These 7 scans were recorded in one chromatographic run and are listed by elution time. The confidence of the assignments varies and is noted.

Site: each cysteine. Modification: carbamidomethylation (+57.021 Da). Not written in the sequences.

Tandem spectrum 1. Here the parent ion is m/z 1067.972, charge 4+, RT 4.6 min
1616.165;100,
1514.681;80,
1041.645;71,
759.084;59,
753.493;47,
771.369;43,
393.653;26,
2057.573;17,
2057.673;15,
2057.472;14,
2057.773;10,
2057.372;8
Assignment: no peptide assigned
Observed mass: 4267.859 Da

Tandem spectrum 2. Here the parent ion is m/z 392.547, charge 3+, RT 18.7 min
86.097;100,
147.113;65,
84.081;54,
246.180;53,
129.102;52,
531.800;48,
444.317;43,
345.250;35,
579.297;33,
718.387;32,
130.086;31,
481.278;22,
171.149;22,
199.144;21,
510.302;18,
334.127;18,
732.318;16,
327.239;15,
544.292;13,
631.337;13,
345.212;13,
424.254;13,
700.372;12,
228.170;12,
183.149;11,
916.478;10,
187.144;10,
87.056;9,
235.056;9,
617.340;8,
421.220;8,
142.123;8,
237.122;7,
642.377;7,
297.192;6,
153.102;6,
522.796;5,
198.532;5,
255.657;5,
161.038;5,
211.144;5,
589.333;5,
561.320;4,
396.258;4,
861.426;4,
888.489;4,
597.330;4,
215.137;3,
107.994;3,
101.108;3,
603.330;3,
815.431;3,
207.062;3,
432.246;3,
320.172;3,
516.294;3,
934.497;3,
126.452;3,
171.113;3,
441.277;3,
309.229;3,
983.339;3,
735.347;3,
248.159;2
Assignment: none found
Observed mass: 1174.619 Da

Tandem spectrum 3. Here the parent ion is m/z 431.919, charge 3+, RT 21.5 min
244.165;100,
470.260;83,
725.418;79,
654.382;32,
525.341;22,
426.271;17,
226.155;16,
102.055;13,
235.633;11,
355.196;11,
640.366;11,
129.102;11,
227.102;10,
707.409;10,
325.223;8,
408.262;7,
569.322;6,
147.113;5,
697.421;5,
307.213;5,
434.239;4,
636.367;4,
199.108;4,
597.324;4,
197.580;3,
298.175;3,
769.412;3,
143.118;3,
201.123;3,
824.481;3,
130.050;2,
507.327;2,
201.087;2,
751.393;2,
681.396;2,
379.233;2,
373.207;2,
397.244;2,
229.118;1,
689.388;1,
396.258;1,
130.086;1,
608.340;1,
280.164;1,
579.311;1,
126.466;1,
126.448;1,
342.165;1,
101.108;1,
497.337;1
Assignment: unassigned
Observed mass: 1292.735 Da

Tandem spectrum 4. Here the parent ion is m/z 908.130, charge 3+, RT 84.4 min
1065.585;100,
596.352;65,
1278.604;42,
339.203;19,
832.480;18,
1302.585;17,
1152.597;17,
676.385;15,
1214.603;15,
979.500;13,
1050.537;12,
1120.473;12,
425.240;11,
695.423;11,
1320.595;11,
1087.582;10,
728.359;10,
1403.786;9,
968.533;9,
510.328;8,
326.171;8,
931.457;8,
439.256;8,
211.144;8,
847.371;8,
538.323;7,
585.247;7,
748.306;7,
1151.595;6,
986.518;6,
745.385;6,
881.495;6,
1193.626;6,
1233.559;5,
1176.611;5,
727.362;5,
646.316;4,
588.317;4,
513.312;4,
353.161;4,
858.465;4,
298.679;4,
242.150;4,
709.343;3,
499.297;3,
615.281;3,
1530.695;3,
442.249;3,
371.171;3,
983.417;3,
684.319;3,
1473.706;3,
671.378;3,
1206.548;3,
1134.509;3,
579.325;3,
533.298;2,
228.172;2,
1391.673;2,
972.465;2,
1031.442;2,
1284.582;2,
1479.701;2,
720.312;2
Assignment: unknown
Observed mass: 2721.368 Da
Some peaks fit a peptide that may have been co-isolated: YPNCNVVGTDISPIQPSWVPPNLR, charge 3, m/z 908.46; its peaks: 499.297 (y4+); 596.352 (y5+); 695.423 (y6+); 748.306 (b6+); 881.495 (y7+); 968.533 (y8+); 1065.585 (y9+); 1120.473 (b10+); 1233.559 (b11+); 1320.595 (b12+); 1403.786 (y12+)

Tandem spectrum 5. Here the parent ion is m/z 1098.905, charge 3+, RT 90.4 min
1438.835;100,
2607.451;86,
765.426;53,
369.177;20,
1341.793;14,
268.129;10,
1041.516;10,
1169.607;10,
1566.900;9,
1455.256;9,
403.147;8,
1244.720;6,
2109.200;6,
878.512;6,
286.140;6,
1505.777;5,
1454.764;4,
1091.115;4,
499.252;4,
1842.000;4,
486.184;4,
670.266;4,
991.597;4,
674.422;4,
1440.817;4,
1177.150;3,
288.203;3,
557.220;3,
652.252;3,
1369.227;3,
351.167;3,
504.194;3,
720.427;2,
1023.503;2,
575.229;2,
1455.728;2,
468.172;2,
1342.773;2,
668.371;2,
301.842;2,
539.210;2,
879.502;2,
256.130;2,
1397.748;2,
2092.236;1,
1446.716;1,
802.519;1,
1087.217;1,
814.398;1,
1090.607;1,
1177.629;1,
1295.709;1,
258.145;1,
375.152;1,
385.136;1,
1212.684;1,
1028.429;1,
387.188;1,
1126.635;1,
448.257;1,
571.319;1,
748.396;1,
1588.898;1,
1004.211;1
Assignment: unidentified
Observed mass: 3293.693 Da

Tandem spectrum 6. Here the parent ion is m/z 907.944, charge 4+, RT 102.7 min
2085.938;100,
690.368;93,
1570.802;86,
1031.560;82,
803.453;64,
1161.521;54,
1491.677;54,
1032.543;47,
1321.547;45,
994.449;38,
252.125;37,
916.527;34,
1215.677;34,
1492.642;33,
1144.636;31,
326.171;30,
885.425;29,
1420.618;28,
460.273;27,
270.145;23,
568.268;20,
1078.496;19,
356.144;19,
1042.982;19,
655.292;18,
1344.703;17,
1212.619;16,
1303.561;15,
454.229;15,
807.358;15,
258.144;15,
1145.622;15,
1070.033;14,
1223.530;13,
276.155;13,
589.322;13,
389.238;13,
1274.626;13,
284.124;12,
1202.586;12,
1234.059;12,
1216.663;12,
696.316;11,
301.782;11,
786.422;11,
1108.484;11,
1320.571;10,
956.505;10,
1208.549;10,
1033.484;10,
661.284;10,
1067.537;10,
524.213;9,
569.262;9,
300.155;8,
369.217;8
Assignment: no confident match
Observed mass: 3627.747 Da
Some peaks fit a peptide that may have been co-isolated: KYGQSAGNVGDEGGVAPDIQNPEEALDLITEAIEK, charge 4, m/z 907.70; its peaks: 276.155 (y2+); 389.238 (y3+); 460.273 (y4+); 589.322 (y5+); 690.368 (y6+); 803.453 (y7+); 1031.560 (y9+); 1215.677 (y11+)

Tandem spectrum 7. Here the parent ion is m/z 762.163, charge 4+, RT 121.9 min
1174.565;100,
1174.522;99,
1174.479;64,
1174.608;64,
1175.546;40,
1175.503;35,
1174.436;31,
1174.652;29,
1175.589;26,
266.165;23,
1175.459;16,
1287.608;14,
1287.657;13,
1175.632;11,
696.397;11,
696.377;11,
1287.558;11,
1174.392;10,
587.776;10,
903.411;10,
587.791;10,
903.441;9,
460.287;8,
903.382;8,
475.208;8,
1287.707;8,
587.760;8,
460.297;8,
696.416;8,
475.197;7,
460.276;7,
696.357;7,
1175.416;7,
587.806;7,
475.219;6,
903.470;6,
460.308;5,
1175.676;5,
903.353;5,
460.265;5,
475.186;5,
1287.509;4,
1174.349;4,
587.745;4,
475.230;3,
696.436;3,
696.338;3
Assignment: none found
Observed mass: 3044.623 Da

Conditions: organism=Sordaria macrospora. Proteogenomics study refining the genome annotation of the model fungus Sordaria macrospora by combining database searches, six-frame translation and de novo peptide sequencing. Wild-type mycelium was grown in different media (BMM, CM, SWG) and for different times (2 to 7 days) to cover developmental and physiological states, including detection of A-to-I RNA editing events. Recorded for this sample: strain: R19027 (wild type); genotype: wild type; genome: PRJNA391581; material: mycelium; time: 7 days; medium: BMM liquid medium; method: trypsin digestion, pH 8. The enzyme used for digestion was trypsin.